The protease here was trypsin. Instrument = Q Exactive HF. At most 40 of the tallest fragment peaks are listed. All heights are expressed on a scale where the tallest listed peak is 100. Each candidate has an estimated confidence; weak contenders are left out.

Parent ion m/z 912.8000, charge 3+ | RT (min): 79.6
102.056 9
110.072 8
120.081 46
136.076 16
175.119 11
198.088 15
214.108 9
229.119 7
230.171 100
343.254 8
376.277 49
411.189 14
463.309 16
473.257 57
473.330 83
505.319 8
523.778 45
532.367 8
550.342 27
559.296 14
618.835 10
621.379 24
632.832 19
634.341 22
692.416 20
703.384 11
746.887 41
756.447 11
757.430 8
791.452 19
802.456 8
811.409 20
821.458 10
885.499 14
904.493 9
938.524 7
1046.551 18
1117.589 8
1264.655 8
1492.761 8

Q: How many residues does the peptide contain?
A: Length: 20 residues.

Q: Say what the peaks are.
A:
mz,ion
102.056,imm. E
120.081,imm. F
136.076,imm. Y
229.119,int LD
230.171,tag ion
376.277,y1
463.309,y2
523.778,b7++
550.342,y3
559.296,b8++
621.379,y4
632.832,b9++
692.416,y5
746.887,b11++
811.409,b12++
821.458,y6
904.493,y7-CH4SO
1046.551,b7
1117.589,b8
1264.655,b9
1492.761,b11

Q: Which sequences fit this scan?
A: (+229.16)-VRGPEYDAFLDEFM(+15.99)EAASSK(+229.16), highly likely

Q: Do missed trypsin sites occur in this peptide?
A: Total missed: 1 (after R2).

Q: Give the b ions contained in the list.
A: b7, b8, b9, b11 and b12.